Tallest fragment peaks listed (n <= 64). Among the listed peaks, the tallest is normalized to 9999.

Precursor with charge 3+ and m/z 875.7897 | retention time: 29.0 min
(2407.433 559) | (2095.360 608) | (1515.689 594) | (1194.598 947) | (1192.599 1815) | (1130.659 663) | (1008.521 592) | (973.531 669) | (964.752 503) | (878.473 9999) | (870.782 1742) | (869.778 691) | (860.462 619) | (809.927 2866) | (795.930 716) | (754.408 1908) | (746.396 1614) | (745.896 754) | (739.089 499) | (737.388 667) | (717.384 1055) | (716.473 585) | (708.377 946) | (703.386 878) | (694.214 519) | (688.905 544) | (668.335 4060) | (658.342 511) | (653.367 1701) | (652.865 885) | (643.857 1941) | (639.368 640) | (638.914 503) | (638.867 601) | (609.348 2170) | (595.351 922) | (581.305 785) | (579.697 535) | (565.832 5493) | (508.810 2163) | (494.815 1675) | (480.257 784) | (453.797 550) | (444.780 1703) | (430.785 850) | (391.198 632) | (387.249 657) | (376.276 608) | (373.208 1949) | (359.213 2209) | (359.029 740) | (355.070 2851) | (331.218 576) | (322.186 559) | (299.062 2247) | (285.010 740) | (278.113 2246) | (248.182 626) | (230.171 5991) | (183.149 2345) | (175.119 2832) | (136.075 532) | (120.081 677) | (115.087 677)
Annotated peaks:
m/z 175.119: y(1)+ +R
m/z 322.186: y(2)+ +F
m/z 480.257: y(4)+ +TG
m/z 581.305: y(5)+ +T
m/z 668.335: y(6)+ +S
m/z 878.473: y(8)+ +PI
m/z 1192.599: y(11)+ +GQE
m/z 359.213: b(1)+ +(+229.16)-E
m/z 716.473: b(2)+ +K(+229.16)
m/z 444.780: b(4)++ +TA
m/z 508.810: b(5)++ +Q
m/z 1130.659: b(6)+ +N
m/z 565.832: b(6)++
m/z 609.348: b(7)++ +S
m/z 652.865: b(8)++ +S
m/z 717.384: b(9)++ +E
m/z 745.896: b(10)++ +G
m/z 809.927: b(11)++ +Q
m/z 860.462: y(8)-H2O+
m/z 643.857: b(8)-H2O++
m/z 708.377: b(9)-H2O++
m/z 737.388: b(10)-NH3++
m/z 331.218: a(1)+
m/z 869.778: prec-H2O+++
m/z 120.081: imm. F
m/z 230.171: tag ion
Assignment: (+229.16)-EK(+229.16)TAQNSSEGQEPISTTGFR [confident]
Formula: C105[13C]8H183N29[15N]2O40; Intensity explained: 58%; Backbone bonds with an ion: 16 of 19; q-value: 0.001; Organism: Mus musculus; Precursor neutral mass: 2624.347 Da; Residues whose order the peaks leave open: T3-A4, P13-I14, T17-G18

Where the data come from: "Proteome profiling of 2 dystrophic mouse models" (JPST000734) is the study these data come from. The sample material stems from Mus musculus. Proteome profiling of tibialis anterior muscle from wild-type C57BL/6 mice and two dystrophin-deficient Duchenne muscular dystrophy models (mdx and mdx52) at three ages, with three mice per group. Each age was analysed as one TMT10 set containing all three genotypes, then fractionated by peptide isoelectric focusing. Experimental condition: strain: C57BL/6 background; material: tibialis anterior muscle; health: mixed: healthy and Duchenne muscular dystrophy models; time: 16 weeks of age; multiplexed genotypes: wild type, mdx, mdx52 (3 mice each); fraction: IEF fraction 66. The enzyme used for digestion was trypsin. Instrument: Q Exactive; fragmentation: HCD.